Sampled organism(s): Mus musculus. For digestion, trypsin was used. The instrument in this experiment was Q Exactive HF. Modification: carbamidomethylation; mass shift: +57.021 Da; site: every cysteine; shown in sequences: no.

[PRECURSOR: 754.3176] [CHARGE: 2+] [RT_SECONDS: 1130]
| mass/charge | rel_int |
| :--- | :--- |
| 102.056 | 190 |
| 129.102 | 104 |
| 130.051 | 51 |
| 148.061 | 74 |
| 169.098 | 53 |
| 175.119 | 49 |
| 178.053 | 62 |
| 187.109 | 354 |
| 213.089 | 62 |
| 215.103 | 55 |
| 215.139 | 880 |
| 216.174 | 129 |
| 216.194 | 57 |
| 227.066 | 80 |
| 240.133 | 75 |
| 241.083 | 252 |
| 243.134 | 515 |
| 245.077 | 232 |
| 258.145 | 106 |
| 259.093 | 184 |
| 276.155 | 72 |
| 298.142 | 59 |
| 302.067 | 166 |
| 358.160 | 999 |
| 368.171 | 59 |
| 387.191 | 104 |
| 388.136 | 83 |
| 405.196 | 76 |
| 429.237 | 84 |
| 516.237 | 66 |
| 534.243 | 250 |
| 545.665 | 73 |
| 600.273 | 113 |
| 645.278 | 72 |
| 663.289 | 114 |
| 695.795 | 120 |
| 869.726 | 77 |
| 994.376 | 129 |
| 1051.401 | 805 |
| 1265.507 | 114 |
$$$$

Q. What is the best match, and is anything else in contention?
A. IEDVGSDEEEEEK, probability 0.99

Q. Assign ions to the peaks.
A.
276.155 y2+
405.196 y3+
534.243 y4+
663.289 y5+
994.376 y8+
1051.401 y9+
1265.507 y11+
243.134 b2+
358.160 b3+
129.102 y1-H2O+
258.145 y2-H2O+
387.191 y3-H2O+
516.237 y4-H2O+
645.278 y5-H2O+
215.139 a2+
187.109 internal DV-CO
215.103 internal DV
227.066 internal ED-H2O
241.083 internal EE-H2O
245.077 internal ED
259.093 internal EE
388.136 internal EEE
102.056 imm(E)

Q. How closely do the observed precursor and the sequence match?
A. Since the calculated m/z is 754.3177, the error works out to -0.2 ppm.